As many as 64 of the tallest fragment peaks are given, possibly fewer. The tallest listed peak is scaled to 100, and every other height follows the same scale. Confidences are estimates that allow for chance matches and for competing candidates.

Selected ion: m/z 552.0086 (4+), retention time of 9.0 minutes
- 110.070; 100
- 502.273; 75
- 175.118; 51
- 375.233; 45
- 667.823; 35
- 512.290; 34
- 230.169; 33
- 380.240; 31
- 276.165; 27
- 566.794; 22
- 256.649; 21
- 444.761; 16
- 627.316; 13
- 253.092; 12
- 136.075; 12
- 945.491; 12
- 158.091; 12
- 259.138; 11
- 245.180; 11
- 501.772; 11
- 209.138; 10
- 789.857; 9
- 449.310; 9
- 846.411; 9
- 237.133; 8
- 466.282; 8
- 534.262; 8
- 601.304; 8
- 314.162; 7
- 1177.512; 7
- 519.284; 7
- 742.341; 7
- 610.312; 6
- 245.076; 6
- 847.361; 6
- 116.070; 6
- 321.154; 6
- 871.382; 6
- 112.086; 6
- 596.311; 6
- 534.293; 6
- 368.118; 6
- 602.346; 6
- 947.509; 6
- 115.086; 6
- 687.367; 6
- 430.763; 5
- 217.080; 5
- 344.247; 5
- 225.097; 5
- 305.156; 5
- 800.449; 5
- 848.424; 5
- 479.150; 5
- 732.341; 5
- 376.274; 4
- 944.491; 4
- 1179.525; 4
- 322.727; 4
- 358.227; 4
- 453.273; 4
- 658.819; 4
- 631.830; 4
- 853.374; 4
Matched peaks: 175.12 y1 +R, 276.17 y2 +T, 375.23 y3 +V, 512.29 y4 +H, 256.65 y4^2, 627.32 y5 +D, 314.16 y5^2, 742.34 y6 +D, 871.38 y7 +E, 322.73 b2^2 +(+229.16)-GK(+229.16), 380.24 b3^2 +D, 444.76 b4^2 +E, 502.27 b5^2 +D, 566.79 b6^2 +E, 610.31 b7^2 +S, 667.82 b8^2 +D, 732.34 b9^2 +E, 789.86 b10^2 +D, 158.09 y1-NH3, 259.14 y2-NH3, 305.16 y5-H2O^2, 853.37 y7-H2O, 601.30 b7-H2O^2, 658.82 b8-H2O^2, 209.14 HV-CO internal, 217.08 ES internal, 225.10 DH-CO internal, 237.13 HV internal, 245.08 DE internal, 253.09 DH internal, 368.12 DDH internal, 110.07 imm(H), 112.09 imm(R-NH3), 230.17 cleaved tag
ID: (+229.16)-GK(+229.16)DEDESDEDDHVTR, probability 0.99
PTMs: a TMT 6/10/11-plex tag on the N-terminus and a TMT 6/10/11-plex tag on K2; Formula: C83[13C]8H143N23[15N]2O38; Monoisotopic mass: 2204.0235 Da; Precursor error: -8.2 ppm; Intensity explained: 77%; Bond coverage: 13 of 14; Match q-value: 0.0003; Order not fixed by the main ion series: G1-K2

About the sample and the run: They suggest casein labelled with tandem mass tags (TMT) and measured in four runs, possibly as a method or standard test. The protease here was trypsin. Ion dissociation was performed by HCD.